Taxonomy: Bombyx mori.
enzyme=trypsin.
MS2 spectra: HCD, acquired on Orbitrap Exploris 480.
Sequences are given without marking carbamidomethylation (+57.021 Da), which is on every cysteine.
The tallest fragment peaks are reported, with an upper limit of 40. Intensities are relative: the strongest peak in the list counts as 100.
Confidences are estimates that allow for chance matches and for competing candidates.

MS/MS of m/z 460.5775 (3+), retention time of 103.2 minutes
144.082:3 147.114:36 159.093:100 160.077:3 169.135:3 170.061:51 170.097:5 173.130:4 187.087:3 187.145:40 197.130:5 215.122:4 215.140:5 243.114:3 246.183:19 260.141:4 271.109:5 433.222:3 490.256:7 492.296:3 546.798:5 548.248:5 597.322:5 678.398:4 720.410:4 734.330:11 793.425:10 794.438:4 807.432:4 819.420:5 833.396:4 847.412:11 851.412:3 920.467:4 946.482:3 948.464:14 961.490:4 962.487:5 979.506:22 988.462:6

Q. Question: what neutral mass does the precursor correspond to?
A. Neutral mass: 1378.711 Da; formula: (m/z − 1.00728) × 3.

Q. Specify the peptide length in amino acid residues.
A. The peptide has 10 residues.

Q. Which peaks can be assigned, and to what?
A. 147.114 (y1), 159.093 (imm W), 187.145 (int. TL-CO), 197.130 (int. TL-H2O), 215.140 (int. TL), 246.183 (y2), 260.141 (a2), 433.222 (int. RFE), 490.256 (y7++), 546.798 (y8++), 548.248 (int. DRFE), 597.322 (y9++), 678.398 (y5), 793.425 (y6), 961.490 (y7-H2O), 962.487 (y7-NH3), 979.506 (y7)

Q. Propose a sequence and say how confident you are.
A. WTLWDRFEVK (99%)

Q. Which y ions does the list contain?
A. y1, y2, y5, y6, y7, y8 and y9.